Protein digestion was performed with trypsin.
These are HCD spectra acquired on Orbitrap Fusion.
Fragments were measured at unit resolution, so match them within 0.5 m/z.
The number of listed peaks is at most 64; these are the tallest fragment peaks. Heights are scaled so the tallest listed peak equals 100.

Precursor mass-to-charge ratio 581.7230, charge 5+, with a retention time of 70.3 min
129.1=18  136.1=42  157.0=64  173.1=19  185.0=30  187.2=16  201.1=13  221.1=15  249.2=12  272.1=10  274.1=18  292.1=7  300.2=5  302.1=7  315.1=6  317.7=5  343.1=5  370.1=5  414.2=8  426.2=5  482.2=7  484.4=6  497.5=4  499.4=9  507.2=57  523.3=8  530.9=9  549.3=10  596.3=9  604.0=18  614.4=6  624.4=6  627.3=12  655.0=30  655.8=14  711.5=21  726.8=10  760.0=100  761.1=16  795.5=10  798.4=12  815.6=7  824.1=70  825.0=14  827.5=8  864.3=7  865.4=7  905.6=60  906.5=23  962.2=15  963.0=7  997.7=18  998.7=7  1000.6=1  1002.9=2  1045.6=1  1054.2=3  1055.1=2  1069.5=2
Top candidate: AISIVENALAIYGAPIYVRHEVVHNR - 0.99
Monoisotopic mass: 2903.5770 Da
Error: +0.6 ppm
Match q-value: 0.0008
Residues the ladder does not order: A1-I2, S3-V5, E6-N7, Y17-E21, H24-R26
Matched peaks: imm. Y (136.1) | a2 or y1-H2O (157.0) | b2 (185.0) | b3 or y2-NH3 (272.1) | y3 (426.2) | b5 (484.4) | y4-H2O (507.2) | y13+++ (530.9) | y15+++ (604.0) | y5 (624.4) | y10++ (655.0) | y11++ (711.5) | y19+++ (726.8) | y12++ (760.0) | y13++ (795.5) | b8 (798.4) | y14++ (824.1) | y15++ (905.6) | y16++ (962.2) | y17++ (997.7) | y18++ (1054.2)